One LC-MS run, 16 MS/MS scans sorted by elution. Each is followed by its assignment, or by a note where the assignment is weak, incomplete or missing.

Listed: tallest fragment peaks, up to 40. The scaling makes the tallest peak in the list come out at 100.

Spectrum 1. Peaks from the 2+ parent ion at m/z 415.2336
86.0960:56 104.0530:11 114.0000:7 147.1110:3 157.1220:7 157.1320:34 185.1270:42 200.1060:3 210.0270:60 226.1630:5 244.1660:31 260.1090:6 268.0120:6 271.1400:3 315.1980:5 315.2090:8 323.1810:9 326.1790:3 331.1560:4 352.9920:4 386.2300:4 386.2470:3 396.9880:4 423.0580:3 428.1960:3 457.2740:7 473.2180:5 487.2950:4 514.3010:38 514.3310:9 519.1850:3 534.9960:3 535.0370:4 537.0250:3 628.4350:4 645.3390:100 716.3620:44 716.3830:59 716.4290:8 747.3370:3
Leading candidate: IAMGAAAPK (confidence 0.99)
Peak annotations:
| m/z | ion |
|---|---|
| 86.0960 | immonium L/I |
| 104.0530 | immonium M |
| 147.1110 | y1 |
| 157.1320 | a2 |
| 185.1270 | b2 |
| 244.1660 | y2 |
| 271.1400 | int(GAAA) |
| 315.1980 | y3 |
| 386.2470 | y4 |
| 457.2740 | y5 |
| 514.3010 | y6 |
| 645.3390 | y7 |
| 716.3830 | y8 |

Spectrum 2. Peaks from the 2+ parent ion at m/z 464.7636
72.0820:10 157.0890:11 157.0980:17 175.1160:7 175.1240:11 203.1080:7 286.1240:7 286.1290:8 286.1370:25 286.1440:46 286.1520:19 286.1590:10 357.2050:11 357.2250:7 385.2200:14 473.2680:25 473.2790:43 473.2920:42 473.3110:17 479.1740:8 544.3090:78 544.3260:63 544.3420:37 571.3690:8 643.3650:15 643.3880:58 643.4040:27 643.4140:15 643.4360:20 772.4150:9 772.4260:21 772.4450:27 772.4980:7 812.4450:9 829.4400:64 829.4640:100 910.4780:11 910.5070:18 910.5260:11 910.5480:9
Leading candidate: VGEVAANIR (confidence 0.99)
Peak annotations:
| m/z | ion |
|---|---|
| 72.0820 | immonium V |
| 157.0980 | b2 |
| 175.1160 | y1 |
| 286.1370 | b3 |
| 385.2200 | y3-NH3 |
| 473.2790 | y4 |
| 544.3260 | y5 |
| 643.3880 | y6 |
| 772.4260 | y7 |
| 829.4640 | y8 |

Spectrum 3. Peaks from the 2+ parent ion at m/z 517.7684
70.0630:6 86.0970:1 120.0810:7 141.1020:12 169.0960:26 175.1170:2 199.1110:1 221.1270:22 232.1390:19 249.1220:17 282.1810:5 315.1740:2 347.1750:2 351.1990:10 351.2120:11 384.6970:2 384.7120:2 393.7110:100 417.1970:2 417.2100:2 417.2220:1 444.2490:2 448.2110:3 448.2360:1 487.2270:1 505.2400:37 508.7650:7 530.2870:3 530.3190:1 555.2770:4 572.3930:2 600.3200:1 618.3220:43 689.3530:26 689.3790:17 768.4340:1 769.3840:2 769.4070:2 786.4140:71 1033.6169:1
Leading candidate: FTPAIGTDGR (confidence 0.99)
Peak annotations:
| m/z | ion |
|---|---|
| 70.0630 | immonium P |
| 86.0970 | immonium L/I |
| 120.0810 | immonium F |
| 141.1020 | int(PA-CO) |
| 169.0960 | int(PA) |
| 175.1170 | y1 |
| 221.1270 | a2 |
| 232.1390 | y2 |
| 249.1220 | b2 |
| 282.1810 | int(PAI) |
| 384.6970 | y8-H2O++ |
| 393.7110 | y8++ |
| 417.2100 | b4 |
| 448.2110 | y4 |
| 487.2270 | y5-H2O |
| 505.2400 | y5 |
| 508.7650 | prec-H2O++ |
| 530.2870 | b5 |
| 555.2770 | int(PAIGTD) |
| 600.3200 | y6-H2O |
| 618.3220 | y6 |
| 689.3530 | y7 |
| 769.3840 | y8-NH3 |
| 786.4140 | y8 |

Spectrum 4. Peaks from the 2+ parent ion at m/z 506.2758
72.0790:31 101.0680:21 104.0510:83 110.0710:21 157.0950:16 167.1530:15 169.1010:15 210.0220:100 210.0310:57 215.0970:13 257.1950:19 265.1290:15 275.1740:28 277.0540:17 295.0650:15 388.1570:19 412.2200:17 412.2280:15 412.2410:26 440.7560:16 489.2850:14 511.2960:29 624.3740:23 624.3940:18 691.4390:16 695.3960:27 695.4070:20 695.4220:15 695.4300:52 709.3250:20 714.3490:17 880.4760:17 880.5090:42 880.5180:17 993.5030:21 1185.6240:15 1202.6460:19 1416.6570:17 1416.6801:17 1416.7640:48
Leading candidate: MGQALVHGAK (confidence 0.99)
Peak annotations:
| m/z | ion |
|---|---|
| 72.0790 | immonium V |
| 104.0510 | immonium M |
| 110.0710 | immonium H |
| 275.1740 | y3 |
| 412.2280 | y4 |
| 412.2410 | y8++ |
| 440.7560 | y9++ |
| 511.2960 | y5 |
| 624.3740 | y6 |
| 695.4220 | y7 |
| 880.5090 | y9 |

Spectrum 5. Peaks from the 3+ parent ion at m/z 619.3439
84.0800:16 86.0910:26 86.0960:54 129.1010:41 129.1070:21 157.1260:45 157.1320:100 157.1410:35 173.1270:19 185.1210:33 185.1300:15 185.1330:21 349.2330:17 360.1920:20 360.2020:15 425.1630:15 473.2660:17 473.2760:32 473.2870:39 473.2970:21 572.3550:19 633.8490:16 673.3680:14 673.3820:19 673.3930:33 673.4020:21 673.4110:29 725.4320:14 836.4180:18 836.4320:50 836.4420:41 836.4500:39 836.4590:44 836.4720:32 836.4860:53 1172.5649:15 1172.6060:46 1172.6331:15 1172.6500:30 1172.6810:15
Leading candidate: ALGGTGVKPDTSVTVLGQR (confidence 0.90)
Peak annotations:
| m/z | ion |
|---|---|
| 84.0800 | immonium K-NH3 |
| 86.0960 | immonium L/I |
| 157.1320 | a2 |
| 185.1300 | b2 |
| 360.2020 | y3 |
| 473.2870 | y4 |
| 572.3550 | y5 |
| 633.8490 | b14-H2O++ |
| 673.4020 | y6 |
| 836.4590 | y17++ |
| 1172.6331 | y11 |

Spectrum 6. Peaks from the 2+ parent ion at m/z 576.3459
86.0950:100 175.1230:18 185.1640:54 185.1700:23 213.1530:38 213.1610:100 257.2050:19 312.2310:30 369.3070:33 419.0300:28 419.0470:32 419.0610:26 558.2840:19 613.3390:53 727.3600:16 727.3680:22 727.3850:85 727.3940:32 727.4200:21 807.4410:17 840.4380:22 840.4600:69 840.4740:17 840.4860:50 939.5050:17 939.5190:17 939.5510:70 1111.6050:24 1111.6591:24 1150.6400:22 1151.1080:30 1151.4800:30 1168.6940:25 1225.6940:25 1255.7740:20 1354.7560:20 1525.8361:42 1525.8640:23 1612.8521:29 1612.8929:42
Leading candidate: VLVLNGPNLGR (confidence 0.90)
Peak annotations:
| m/z | ion |
|---|---|
| 86.0950 | immonium L/I |
| 175.1230 | y1 |
| 185.1640 | a2 |
| 213.1610 | b2 |
| 312.2310 | b3 |
| 613.3390 | y6 |
| 727.3850 | y7 |
| 840.4740 | y8 |
| 939.5510 | y9 |

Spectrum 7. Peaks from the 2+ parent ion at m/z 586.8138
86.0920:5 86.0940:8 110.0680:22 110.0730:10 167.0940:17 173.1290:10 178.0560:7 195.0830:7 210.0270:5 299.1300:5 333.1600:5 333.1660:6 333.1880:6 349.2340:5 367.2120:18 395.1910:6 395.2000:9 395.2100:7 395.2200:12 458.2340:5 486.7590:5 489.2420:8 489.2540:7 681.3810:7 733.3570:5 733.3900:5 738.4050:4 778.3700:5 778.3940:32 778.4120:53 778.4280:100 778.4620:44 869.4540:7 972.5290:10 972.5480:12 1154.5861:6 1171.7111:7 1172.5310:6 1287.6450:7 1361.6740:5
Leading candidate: SIGHPFVYPR (confidence 0.90)
Peak annotations:
| m/z | ion |
|---|---|
| 86.0940 | immonium L/I |
| 110.0730 | immonium H |
| 173.1290 | a2 |
| 367.2120 | a4 |
| 395.2000 | b4 |
| 486.7590 | y8++ |
| 681.3810 | y5 |
| 738.4050 | b7 |
| 778.4280 | y6 |
| 972.5290 | y8 |

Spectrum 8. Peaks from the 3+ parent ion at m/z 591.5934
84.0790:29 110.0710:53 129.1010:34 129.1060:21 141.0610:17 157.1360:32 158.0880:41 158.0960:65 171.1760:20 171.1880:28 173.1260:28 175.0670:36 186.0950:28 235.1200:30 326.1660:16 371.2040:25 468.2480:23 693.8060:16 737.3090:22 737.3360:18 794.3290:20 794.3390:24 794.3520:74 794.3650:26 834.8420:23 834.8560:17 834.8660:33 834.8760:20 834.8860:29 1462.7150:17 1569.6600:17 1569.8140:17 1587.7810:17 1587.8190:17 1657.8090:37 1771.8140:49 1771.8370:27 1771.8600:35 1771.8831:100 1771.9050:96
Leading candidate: NANSAYHDDVSMPHSK (confidence 0.90)
Peak annotations:
| m/z | ion |
|---|---|
| 110.0710 | immonium H |
| 129.1010 | y1-H2O |
| 371.2040 | y3 |
| 468.2480 | y4 |
| 693.8060 | y12++ |
| 737.3360 | y13++ |
| 794.3520 | y14++ |
| 1569.6600 | y14-H2O |

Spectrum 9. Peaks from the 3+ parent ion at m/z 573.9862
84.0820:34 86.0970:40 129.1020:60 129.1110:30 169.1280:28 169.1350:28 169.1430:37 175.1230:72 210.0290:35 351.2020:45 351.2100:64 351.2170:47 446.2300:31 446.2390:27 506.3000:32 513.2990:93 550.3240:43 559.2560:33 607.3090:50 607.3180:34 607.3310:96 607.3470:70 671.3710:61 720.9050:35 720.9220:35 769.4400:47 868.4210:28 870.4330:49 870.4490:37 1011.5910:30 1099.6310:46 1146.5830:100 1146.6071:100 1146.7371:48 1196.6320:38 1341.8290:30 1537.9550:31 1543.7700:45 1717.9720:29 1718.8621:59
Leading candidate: (pyro)-QAPVKNLVGEVRDGVR (confidence 0.90)
Peak annotations:
| m/z | ion |
|---|---|
| 84.0820 | immonium K-NH3 |
| 86.0970 | immonium L/I |
| 175.1230 | y1 |
| 351.2100 | y6++ |
| 446.2390 | y4 |
| 513.2990 | y14+++ |
| 550.3240 | y10++ |
| 607.3310 | y11++ |
| 671.3710 | y12++ |
| 720.9220 | y13++ |
| 769.4400 | y14++ |
| 870.4490 | y8-NH3 |
| 1099.6310 | y10 |
| 1196.6320 | y11-NH3 |

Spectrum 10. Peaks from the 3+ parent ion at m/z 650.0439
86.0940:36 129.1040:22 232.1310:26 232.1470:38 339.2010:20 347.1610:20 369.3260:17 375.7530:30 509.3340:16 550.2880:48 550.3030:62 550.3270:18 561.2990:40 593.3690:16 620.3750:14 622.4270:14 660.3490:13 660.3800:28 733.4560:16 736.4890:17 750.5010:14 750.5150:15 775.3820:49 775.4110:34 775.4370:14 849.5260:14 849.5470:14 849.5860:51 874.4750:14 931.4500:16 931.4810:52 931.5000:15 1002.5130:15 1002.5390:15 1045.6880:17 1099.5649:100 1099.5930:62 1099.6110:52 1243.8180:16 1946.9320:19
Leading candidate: IGKLPIQVPAGVDVTIDGR (confidence 0.99)
Peak annotations:
| m/z | ion |
|---|---|
| 86.0940 | immonium L/I |
| 339.2010 | int(PIQ) |
| 347.1610 | y3 |
| 375.7530 | b7++ |
| 509.3340 | b10++ |
| 550.2880 | y11++ |
| 561.2990 | y5 |
| 622.4270 | b6 |
| 660.3800 | y6 |
| 733.4560 | b7-NH3 |
| 750.5010 | b7 |
| 775.3820 | y7 |
| 849.5470 | b8 |
| 874.4750 | y8 |
| 931.4810 | y9 |
| 1002.5130 | y10 |
| 1099.5649 | y11 |

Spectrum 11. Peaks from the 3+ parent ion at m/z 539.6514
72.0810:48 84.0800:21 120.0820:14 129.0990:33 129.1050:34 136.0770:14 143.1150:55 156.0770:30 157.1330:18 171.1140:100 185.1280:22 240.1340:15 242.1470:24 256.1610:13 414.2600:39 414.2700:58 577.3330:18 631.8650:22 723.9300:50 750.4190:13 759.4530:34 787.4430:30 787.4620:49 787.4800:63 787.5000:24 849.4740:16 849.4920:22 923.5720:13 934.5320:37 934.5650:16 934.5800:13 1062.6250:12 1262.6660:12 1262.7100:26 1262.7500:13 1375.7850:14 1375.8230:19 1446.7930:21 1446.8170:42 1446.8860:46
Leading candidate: VAALAEKFPLYPGLK (confidence 0.99)
Peak annotations:
| m/z | ion |
|---|---|
| 72.0810 | immonium V |
| 84.0800 | immonium K-NH3 |
| 120.0820 | immonium F |
| 136.0770 | immonium Y |
| 157.1330 | int(AL-CO) |
| 171.1140 | b2 |
| 185.1280 | int(AL) |
| 242.1470 | b3 |
| 414.2700 | y4 |
| 577.3330 | y5 |
| 631.8650 | y11++ |
| 723.9300 | y13++ |
| 759.4530 | y14++ |
| 787.4800 | y7 |
| 934.5320 | y8 |
| 1062.6250 | y9 |
| 1262.7100 | y11 |
| 1375.7850 | y12 |
| 1446.8170 | y13 |

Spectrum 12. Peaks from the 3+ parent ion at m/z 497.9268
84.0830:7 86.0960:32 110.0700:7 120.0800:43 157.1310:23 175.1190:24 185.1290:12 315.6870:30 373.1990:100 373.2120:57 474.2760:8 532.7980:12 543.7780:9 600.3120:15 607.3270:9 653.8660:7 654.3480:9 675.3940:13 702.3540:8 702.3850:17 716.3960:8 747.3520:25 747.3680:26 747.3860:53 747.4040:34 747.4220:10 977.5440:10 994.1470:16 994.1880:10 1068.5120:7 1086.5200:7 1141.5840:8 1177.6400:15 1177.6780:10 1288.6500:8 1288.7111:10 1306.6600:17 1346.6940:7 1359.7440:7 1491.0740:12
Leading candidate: AGFLSRDDRAVER (confidence 0.90)
Peak annotations:
| m/z | ion |
|---|---|
| 86.0960 | immonium L/I |
| 120.0800 | immonium F |
| 175.1190 | y1 |
| 315.6870 | y5++ |
| 373.1990 | y6++ |
| 474.2760 | y4 |
| 543.7780 | y9-NH3++ |
| 600.3120 | y10-NH3++ |
| 702.3540 | y12-NH3++ |
| 747.3860 | b7 |
| 1086.5200 | y9-NH3 |
| 1346.6940 | y11-NH3 |

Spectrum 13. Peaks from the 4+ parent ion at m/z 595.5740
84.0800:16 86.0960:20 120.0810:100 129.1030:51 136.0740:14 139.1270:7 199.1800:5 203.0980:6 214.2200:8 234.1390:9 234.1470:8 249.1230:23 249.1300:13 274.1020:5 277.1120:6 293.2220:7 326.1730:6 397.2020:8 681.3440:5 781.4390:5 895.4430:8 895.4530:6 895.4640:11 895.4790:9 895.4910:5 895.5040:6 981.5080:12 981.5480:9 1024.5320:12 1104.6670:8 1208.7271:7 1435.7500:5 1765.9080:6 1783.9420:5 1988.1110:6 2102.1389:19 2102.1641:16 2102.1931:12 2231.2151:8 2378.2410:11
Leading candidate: FENGERLPLDVKTGDVVLYSK (confidence 0.60); alternatively something unlisted (confidence 0.40)
Peak annotations:
| m/z | ion |
|---|---|
| 84.0800 | immonium K-NH3 |
| 86.0960 | immonium L/I |
| 120.0810 | immonium F |
| 129.1030 | y1-H2O |
| 136.0740 | immonium Y |
| 234.1470 | y2 |
| 249.1230 | a2 |
| 274.1020 | int(TGD) |
| 326.1730 | int(PLD) |
| 397.2020 | y3 |
| 981.5080 | y9 |

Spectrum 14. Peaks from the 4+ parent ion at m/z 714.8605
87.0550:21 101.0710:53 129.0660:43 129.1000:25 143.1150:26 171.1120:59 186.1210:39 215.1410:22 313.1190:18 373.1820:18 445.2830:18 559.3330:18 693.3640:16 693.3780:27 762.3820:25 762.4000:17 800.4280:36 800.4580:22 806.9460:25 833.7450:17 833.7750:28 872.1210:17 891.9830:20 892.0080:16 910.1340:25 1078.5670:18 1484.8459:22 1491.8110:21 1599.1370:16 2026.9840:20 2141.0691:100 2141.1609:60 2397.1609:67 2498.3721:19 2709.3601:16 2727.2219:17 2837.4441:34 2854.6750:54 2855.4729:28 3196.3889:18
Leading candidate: GANDTLEQLEEARDKEAWGAINGLQK (confidence 0.90)
Peak annotations:
| m/z | ion |
|---|---|
| 87.0550 | immonium N |
| 101.0710 | a2 |
| 129.0660 | b2 |
| 186.1210 | y3-NH3++ |
| 445.2830 | y4 |
| 559.3330 | y5 |
| 762.3820 | y20+++ |
| 800.4580 | y8 |
| 833.7750 | y22+++ |
| 872.1210 | y23+++ |
| 910.1340 | y24+++ |
| 1078.5670 | y19++ |

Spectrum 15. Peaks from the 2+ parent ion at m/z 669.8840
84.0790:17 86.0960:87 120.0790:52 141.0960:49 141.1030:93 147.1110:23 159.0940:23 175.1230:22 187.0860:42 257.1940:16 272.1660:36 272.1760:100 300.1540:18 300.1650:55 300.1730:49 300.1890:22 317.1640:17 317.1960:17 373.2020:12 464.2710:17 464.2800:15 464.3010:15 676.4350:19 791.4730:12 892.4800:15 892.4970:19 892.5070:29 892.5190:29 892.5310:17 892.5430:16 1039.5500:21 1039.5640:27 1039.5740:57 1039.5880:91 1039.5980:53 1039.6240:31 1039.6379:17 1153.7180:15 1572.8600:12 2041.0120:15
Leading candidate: LWFTDVLGFLK (confidence 0.90)
Peak annotations:
| m/z | ion |
|---|---|
| 86.0960 | immonium L/I |
| 120.0790 | immonium F |
| 147.1110 | y1 |
| 159.0940 | immonium W |
| 272.1760 | a2 |
| 300.1730 | b2 |
| 464.2800 | y4 |
| 676.4350 | y6 |
| 791.4730 | y7 |
| 892.5190 | y8 |
| 1039.5880 | y9 |

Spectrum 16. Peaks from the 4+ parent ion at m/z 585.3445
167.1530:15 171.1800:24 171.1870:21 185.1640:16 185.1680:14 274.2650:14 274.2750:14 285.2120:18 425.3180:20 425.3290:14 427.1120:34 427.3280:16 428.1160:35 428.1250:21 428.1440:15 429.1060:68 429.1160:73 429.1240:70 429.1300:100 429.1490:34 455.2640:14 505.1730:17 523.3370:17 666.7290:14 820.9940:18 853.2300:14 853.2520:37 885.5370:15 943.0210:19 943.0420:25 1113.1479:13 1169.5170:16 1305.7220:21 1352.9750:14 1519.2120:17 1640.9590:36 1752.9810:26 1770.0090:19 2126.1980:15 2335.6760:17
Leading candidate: LVQIDEPLLRVPQLAIHLDR (confidence 0.90)
Peak annotations:
| m/z | ion |
|---|---|
| 185.1640 | a2 |
| 666.7290 | y17+++ |
| 820.9940 | y14++ |
| 885.5370 | y15++ |
| 943.0420 | y16++ |
| 1113.1479 | y19++ |
| 1752.9810 | y15-NH3 |
| 1770.0090 | y15 |
| 2126.1980 | y18 |

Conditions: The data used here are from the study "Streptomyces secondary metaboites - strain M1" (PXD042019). Organism of origin: Streptomyces globisporus. A Streptomyces globisporus isolate (strain M1) from the rhizosphere of a traditional medicinal plant was characterised as a source of antimicrobial secondary metabolites. Its intracellular proteome from mycelium of a three-day broth culture was profiled by a single label-free shotgun proteomics run. Mycelium sonicated in ammonium bicarbonate, TCA/acetone precipitation, reduction, alkylation, trypsin/Lys-C digestion; microflow C18 LC (90 min gradient) on TripleTOF 5600, positive ESI, data-dependent acquisition. The sample: strain: M1 (rhizosphere isolate); material: mycelium (intracellular proteins); time: 3 days; extract: tryptic/Lys-C peptides of TCA-precipitated protein. Peptides were produced with trypsin as the protease. What were the spectra measured on? TripleTOF 5600.